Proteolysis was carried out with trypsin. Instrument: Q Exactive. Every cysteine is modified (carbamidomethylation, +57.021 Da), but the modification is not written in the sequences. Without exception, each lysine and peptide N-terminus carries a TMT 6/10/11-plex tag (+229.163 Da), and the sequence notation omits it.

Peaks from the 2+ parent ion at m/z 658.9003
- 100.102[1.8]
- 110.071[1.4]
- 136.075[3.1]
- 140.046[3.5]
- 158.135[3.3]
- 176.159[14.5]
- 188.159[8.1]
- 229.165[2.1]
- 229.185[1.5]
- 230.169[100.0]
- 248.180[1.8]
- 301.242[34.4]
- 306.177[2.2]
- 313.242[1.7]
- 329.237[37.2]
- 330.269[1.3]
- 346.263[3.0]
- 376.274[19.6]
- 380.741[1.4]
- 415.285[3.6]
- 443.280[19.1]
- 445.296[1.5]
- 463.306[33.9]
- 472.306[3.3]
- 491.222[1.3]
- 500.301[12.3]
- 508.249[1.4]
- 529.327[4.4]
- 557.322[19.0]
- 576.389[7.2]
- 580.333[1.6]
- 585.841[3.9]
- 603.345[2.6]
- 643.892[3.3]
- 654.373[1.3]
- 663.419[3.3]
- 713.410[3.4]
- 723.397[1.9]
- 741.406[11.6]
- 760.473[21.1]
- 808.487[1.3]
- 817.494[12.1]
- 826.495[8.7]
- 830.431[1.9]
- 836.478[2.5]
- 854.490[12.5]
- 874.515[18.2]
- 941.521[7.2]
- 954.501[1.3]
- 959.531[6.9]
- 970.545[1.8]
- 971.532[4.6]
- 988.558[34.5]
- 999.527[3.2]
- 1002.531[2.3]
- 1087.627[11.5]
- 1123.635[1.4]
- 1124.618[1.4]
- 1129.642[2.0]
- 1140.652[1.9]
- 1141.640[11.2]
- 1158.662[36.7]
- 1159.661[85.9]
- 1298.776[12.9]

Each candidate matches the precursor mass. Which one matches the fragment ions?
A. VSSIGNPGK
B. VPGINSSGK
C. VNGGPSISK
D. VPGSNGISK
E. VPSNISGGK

C: VNGGPSISK. Counting the matched b and y ions gives 4 for A, 4 for B, 17 for C, 8 for D and 4 for E.

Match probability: 99%
Peak assignments: 230.17 whole tag, 301.24 a1, 329.24 b1, 376.27 y1, 380.74 y5(2+), 415.29 a2, 443.28 b2, 445.30 y2-18, 463.31 y2, 472.31 a3, 500.30 b3, 529.33 a4, 557.32 b4, 576.39 y3, 654.37 b5, 663.42 y4, 713.41 a6, 723.40 b6-18, 741.41 b6, 760.47 y5, 817.49 y6, 826.50 a7, 836.48 b7-18, 854.49 b7, 874.52 y7, 941.52 b8, 970.55 y8-18, 971.53 y8-17, 988.56 y8